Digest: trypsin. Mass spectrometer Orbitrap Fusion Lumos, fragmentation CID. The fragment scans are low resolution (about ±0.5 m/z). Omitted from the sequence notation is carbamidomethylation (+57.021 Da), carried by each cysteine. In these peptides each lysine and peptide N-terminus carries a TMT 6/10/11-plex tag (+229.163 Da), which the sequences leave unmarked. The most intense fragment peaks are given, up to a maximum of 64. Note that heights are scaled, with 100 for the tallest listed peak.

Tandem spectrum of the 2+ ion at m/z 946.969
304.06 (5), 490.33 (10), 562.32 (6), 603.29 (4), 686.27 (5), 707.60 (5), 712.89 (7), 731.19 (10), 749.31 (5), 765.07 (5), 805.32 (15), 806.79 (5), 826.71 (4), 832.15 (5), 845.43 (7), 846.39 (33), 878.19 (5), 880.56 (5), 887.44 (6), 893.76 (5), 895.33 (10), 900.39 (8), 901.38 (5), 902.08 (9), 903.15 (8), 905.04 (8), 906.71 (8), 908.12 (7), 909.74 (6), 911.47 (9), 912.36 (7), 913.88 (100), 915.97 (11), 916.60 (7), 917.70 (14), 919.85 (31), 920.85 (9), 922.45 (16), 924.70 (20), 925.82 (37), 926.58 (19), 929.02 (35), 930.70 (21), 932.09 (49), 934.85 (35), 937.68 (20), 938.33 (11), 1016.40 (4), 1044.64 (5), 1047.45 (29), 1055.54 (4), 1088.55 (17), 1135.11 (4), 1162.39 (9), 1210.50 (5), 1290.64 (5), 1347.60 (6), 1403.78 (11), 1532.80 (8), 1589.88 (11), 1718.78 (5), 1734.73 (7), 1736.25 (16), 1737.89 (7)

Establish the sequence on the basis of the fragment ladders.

Precursor m/z = 946.969, charge = 2+, neutral mass = 1891.923 Da.

Stepping through the y ions from the C-terminus, beginning from water plus a proton (19.018):
y2 304.06: +285.04 = a gap consistent with E + R, or V + W
y 805.32: +501.26 = an unread stretch
y 934.85: +129.53 = E
y 1047.45: +112.60 = L/I
y 1162.39: +114.94 = D
y 1290.64: +128.25 = Q
y 1403.78: +113.14 = L/I
y 1532.80: +129.02 = E
How far from the last y ion to MH+? 360.13 = M with the terminal +229.16

b series, N-terminal end first, starting from the mass of a proton (1.007):
b2 490.33: +489.32 = a gap consistent with E + M, or F + L/I, or L/I + M(+15.99), or P + Y, after taking off the terminal +229.16
b3 603.29: +112.96 = L/I
b4 731.19: +127.90 = Q
b5 846.39: +115.20 = D
b7 1088.55: +242.16 = a gap consistent with E + L/I, or N + Q
b9 1347.60: +259.05 = a gap consistent with C(+57.02) + V, or M + Q
b11 1589.88: +242.28 = a gap consistent with E + L/I, or N + Q
b12 1718.78: +128.90 = E
From the final b ion to the whole peptide (MH+ minus water): 156.14 = R

Reading, N- to C-terminus: MELQDLE<gap 259.05><gap 242.28>ER (unresolved stretches are given as masses). L is written for L/I.

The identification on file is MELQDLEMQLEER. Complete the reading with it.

The gap of 259.05 is MQ, calculated 259.099.
The gap of 242.28 is LE, calculated 242.127.
Total: 1891.922 Da calculated, 1891.923 Da from the precursor.

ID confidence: secure, 99%
Peak assignments:
y(7)+	934.85
b(5)+	846.39
y(8)+	1047.45
parent-H2O++	937.68
b(7)+	1088.55
y(6)+	805.32
y(11)+	1403.78
b(11)+	1589.88
b(2)+	490.33
b(4)+	731.19
y(9)+	1162.39
y(12)+	1532.80
y(7)-H2O+	916.60
b(9)+	1347.60
y(10)+	1290.64
b(12)+	1718.78
y(2)+	304.06
b(3)+	603.29